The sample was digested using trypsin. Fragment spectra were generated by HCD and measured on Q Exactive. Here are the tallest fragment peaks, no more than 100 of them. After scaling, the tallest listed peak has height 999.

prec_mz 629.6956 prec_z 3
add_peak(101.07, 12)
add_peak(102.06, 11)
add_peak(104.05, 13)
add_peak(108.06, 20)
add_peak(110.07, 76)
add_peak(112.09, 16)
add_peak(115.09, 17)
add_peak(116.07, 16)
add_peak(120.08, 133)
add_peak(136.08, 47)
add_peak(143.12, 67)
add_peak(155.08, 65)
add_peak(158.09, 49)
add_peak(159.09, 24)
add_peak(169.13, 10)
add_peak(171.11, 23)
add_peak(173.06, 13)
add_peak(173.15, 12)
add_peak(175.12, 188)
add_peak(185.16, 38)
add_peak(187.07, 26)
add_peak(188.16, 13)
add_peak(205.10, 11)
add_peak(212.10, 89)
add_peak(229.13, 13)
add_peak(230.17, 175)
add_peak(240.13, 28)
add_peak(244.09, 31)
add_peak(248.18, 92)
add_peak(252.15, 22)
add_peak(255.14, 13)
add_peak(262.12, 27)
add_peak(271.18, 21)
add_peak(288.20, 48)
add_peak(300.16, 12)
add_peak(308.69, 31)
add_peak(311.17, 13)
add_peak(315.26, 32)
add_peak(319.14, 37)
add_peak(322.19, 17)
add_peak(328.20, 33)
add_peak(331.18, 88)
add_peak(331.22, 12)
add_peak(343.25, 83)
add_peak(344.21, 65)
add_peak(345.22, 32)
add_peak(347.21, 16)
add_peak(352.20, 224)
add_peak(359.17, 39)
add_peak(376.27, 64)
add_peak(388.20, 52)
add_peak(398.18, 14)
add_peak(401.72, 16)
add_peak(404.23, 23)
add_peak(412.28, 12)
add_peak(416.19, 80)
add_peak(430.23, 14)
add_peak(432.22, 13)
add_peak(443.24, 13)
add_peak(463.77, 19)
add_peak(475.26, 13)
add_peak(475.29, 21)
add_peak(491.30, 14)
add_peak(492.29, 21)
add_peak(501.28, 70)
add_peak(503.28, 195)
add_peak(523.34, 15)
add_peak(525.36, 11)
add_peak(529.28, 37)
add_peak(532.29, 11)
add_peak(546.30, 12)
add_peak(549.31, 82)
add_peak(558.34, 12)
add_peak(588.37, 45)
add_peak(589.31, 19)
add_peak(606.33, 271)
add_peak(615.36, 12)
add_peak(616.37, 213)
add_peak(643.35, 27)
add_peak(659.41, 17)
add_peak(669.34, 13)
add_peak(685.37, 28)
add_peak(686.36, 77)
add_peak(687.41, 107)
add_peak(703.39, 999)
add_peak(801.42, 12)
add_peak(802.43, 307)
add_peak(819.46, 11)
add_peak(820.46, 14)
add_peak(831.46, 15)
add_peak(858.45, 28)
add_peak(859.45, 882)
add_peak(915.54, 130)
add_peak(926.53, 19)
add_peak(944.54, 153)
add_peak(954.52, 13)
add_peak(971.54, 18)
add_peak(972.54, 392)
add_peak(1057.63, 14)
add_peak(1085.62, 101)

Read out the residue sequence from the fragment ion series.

For the precursor at m/z 629.6956 in charge state 3+, the neutral mass is 1886.065 Da.

y series, C-terminal end first, starting from the mass of water plus a proton (19.018):
y1 175.12: +156.10 = R
y2 288.20: +113.08 = L/I
y3 345.22: +57.02 = G
y4 492.29: +147.07 = F
y5 549.31: +57.02 = G
y6 606.33: +57.02 = G
y7 703.39: +97.06 = P
y9 915.54: +212.15 = possibly L/I + V (order not shown)
Taking the last y ion from MH+ leaves 971.53 = a gap of unknown composition

The b series goes from the N-terminus, and its starting value is a proton (1.007):
b1 343.25: +342.24 = L/I with the terminal +229.16
b2 503.28: +160.03 = C(+57.02)
b3 616.37: +113.09 = L/I
b4 687.41: +71.04 = A
b5 802.43: +115.02 = D
b6 859.45: +57.02 = G
b7 972.54: +113.09 = L/I
b8 1085.62: +113.08 = L/I

The complement of y 703.39 lies 99.07 from b 1085.62: V

The matching peptide is [TMT6plex]-LC[Carbamidomethyl]LADGILVPGGFGIR; 1886.065 Da is its calculated mass. These steps cannot tell L from I.

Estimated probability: 0.99
Identified fragments: 112.09 -> imm R-NH3; 120.08 -> imm F; 143.12 -> internal GI-CO; 155.08 -> internal PG; 158.09 -> y1-NH3; 171.11 -> internal GI; 173.06 -> internal DG; 175.12 -> y1; 187.07 -> internal AD; 205.10 -> internal GF; 212.10 -> internal PGG; 230.17 -> cleaved tag; 244.09 -> internal ADG; 262.12 -> internal GGF; 271.18 -> y2-NH3; 288.20 -> y2; 300.16 -> internal LAD; 311.17 -> internal VPGG; 315.26 -> a1; 319.14 -> internal GGFG; 328.20 -> y3-NH3; 343.25 -> b1; 345.22 -> y3; 352.20 -> y7^2; 359.17 -> internal PGGF; 416.19 -> internal PGGFG; 475.29 -> a2; 492.29 -> y4; 503.28 -> b2; 529.28 -> internal PGGFGI; 532.29 -> y5-NH3; 549.31 -> y5; 588.37 -> a3; 589.31 -> y6-NH3; 606.33 -> y6; 616.37 -> b3; 659.41 -> a4; 686.36 -> y7-NH3; 687.41 -> b4; 703.39 -> y7; 802.43 -> b5; 831.46 -> a6; 859.45 -> b6; 915.54 -> y9; 944.54 -> a7; 954.52 -> b7-H2O; 972.54 -> b7; 1057.63 -> a8; 1085.62 -> b8